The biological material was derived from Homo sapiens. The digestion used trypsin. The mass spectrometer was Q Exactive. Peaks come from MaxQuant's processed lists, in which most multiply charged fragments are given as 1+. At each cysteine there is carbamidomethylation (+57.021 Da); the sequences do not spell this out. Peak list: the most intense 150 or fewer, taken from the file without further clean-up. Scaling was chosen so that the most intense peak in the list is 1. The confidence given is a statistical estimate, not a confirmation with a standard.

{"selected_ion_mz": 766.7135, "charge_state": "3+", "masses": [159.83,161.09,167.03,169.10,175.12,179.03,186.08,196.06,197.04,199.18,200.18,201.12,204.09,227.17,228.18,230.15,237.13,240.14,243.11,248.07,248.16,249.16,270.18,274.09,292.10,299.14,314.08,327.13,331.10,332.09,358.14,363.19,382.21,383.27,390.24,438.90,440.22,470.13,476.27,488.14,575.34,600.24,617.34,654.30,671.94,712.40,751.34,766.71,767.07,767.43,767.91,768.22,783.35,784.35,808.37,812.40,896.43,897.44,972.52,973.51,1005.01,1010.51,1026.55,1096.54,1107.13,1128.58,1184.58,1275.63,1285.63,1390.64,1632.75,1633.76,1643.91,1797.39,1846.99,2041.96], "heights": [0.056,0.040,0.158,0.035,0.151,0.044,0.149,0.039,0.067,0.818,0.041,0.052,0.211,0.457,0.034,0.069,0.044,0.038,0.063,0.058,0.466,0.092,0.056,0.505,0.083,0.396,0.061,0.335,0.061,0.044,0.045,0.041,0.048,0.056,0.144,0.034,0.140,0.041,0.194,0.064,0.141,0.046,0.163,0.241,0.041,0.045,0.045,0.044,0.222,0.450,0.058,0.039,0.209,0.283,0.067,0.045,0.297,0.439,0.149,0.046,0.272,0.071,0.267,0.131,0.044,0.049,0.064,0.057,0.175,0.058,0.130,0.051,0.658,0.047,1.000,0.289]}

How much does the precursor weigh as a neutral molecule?
Subtract 1.00728 from the m/z and multiply the result by 3: 2297.119 Da.

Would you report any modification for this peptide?
No modifications to list.

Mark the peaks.
y2 +TK (248.16); y3 +D (363.19); y4 +L (476.27); y5 +V (575.34); y6 +H (712.40); y8 +PY (972.52); y11 +SES (1275.63); y12 +D (1390.64); y14 +NQ (1632.75); b2 +LI (227.17); b3 +Y (390.24); y2-H2O (230.15); y13-NH3²⁺ (751.34); y14-NH3²⁺ (808.37); a2 (199.18); internal NQD (358.14); internal IYY (440.22); a2 iso1 (200.18); b2 iso1 (228.18); y2 iso1 (249.16); y14 iso1 (1633.76)

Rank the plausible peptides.
LIYYINQDSESPYHVLDTK (0.99)

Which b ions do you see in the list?
b2 and b3.

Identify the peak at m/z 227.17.
Peak m/z 227.17 -> b2: the first 2 residues (LI), charge 1+.

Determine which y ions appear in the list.
y2, y3, y4, y5, y6, y8, y11, y12 and y14.

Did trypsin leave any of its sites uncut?
There are none.